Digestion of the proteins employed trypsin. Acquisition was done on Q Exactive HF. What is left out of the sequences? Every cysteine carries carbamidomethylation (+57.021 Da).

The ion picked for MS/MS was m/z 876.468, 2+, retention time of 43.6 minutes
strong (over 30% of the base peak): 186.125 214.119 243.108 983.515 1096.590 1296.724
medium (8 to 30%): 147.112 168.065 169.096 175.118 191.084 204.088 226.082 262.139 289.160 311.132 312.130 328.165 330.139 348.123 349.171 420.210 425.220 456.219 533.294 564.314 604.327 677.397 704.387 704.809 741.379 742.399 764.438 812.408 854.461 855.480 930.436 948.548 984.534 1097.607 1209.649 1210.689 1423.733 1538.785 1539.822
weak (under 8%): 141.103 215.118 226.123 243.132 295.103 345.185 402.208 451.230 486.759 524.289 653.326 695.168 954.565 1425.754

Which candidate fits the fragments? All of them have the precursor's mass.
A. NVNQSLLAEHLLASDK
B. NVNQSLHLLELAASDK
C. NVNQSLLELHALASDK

C fits best.

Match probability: 99%
Assignments:
| m/z | ion |
|---|---|
| 147.112 | y1 +K |
| 262.139 | y2 +D |
| 349.171 | y3 +S |
| 420.210 | y4 +A |
| 533.294 | y5 +L |
| 604.327 | y6 +A |
| 741.379 | y7 +H |
| 854.461 | y8 +L |
| 983.515 | y9 +E |
| 1096.590 | y10 +L |
| 1296.724 | y12 +SL |
| 214.119 | b2 +NV |
| 328.165 | b3 +N |
| 456.219 | b4 +Q |
| 704.387 | y13-NH3^2 |
| 311.132 | b3-NH3 |
| 186.125 | a2 |
| 243.108 | internal-NQ |
| 243.132 | internal-LE |
| 312.130 | internal-NQS-H2O |
| 330.139 | internal-NQS |
| 451.230 | internal-ELHA |